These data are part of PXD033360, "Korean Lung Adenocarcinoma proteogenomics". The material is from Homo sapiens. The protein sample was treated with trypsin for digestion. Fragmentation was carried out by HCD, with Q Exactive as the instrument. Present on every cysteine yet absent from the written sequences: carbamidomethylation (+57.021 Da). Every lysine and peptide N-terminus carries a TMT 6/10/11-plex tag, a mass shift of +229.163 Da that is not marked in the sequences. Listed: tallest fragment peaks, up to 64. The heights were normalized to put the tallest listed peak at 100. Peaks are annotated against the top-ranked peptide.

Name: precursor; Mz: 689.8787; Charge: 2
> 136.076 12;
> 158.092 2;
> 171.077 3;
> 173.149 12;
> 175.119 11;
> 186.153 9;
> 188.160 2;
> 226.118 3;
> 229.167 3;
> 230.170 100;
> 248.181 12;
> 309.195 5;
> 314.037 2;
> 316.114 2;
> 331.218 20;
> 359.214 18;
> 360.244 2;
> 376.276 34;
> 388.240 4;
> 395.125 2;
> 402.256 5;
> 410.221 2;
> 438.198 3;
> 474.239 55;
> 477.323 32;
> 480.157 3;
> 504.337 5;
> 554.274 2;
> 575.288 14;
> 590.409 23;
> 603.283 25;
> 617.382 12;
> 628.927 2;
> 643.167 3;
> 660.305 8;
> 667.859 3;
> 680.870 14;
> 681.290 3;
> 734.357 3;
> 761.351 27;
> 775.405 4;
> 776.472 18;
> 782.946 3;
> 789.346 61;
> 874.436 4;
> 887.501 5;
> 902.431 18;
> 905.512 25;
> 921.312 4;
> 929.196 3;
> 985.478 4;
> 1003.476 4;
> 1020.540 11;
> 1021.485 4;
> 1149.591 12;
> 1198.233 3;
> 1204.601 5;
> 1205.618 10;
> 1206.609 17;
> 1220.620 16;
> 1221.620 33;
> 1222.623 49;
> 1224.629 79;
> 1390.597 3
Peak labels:
mz,ion
376.28,y1 +K
477.32,y2 +T
590.41,y3 +I
776.47,y5 +GE
905.51,y6 +E
1020.54,y7 +D
359.21,b1 +E
474.24,b2 +D
603.28,b3 +E
660.31,b4 +G
789.35,b5 +E
902.43,b6 +I
1003.48,b7 +T
887.50,y6-18
331.22,a1
575.29,a3
761.35,a5
874.44,a6
680.87,prec-18^2+
316.11,internal-EGE
230.17,whole tag
Candidates:
#1 EDEGEITK - 0.99
Modifications: only the fixed ones; Formula: C53[13C]8H101N11[15N]2O22; Theoretical neutral mass: 1377.7393 Da; Precursor error: +2.6 ppm; Matched intensity: 58%; Backbone bonds with an ion: 7 of 7; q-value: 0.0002; Neutral mass: 1377.743 Da; Residues whose order the peaks leave open: none